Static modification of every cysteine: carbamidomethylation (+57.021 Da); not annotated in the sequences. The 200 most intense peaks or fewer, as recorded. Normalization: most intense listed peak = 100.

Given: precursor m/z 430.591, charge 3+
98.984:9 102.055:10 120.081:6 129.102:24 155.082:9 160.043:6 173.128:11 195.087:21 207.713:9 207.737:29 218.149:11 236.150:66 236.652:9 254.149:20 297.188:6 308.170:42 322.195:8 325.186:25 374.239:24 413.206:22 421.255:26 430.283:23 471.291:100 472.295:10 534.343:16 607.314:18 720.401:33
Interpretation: GHLLLEGVPGVAK
Est. probability: 99%
Mods: none; Theoretical neutral mass: 1288.7503 Da; Explained intensity: 75%; Bonds covered: 8 of 12; Species: Amycolatopsis mediterranei
Assignments:
immonium E: 102.055
y1-H2O: 129.102
internal PG: 155.082
b2: 195.087
y2: 218.149
y5^2+: 236.150
y5^2+ isotope: 236.652
internal GVP: 254.149
b3: 308.170
internal PGVA: 325.186
y4: 374.239
b4: 421.255
y5: 471.291
y5 isotope: 472.295
b5: 534.343
b7: 720.401

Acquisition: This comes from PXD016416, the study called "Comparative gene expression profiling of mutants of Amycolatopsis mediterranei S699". Sample: Amycolatopsis mediterranei S699. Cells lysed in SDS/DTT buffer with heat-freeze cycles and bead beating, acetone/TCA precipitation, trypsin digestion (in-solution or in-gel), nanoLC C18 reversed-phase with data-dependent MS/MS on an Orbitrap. The protease here was trypsin. Data acquired on Q Exactive.